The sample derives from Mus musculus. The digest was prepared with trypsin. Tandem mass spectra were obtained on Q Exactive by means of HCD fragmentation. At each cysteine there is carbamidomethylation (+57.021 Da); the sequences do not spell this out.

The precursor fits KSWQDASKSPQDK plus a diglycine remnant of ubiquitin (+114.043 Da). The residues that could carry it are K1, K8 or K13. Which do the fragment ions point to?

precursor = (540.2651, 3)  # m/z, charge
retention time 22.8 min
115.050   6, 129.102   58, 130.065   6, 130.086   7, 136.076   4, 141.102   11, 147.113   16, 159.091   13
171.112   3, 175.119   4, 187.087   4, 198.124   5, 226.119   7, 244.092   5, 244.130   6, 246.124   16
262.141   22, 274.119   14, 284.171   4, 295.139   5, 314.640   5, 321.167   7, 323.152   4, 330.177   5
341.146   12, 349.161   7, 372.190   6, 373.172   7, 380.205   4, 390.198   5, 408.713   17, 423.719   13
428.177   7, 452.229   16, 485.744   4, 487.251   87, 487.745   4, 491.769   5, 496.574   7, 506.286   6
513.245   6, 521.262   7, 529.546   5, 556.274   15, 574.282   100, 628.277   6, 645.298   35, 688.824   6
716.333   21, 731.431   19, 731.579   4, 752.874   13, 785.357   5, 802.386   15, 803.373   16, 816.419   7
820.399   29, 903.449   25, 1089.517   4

Compatible with y2 at 262.141, y4 at 487.251 and y5 at 574.282: K8. Not compatible: K13. Modification at K8 explains y6++ at 408.713, b6 at 716.333 and y7 at 903.449; modification at K1 does not. KSWQDASK(+114.04)SPQDK, with K8 as the site.

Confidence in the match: high, 99%
Fragment matches:
- y1-H2O, 129.10
- y1-NH3, 130.09
- y1, 147.11
- immonium W, 159.09
- y3-NH3++, 187.09
- b2-H2O, 198.12
- internal PQ, 226.12
- internal QD, 244.09
- y4++, 244.13
- internal SW-CO, 246.12
- y2, 262.14
- internal SW, 274.12
- b5-NH3++, 314.64
- b5++, 323.15
- internal SK(+114.04), 330.18
- internal PQD, 341.15
- y3-H2O, 372.19
- y3-NH3, 373.17
- y3, 390.20
- y6++, 408.71
- internal SPQD, 428.18
- y7++, 452.23
- y4, 487.25
- y8++, 487.75
- b4-NH3, 513.25
- y5-H2O, 556.27
- y5, 574.28
- b5-NH3, 628.28
- b5, 645.30
- b6, 716.33
- b7-H2O, 785.36
- b7, 803.37
- y6, 816.42
- y7, 903.45
- y9, 1089.52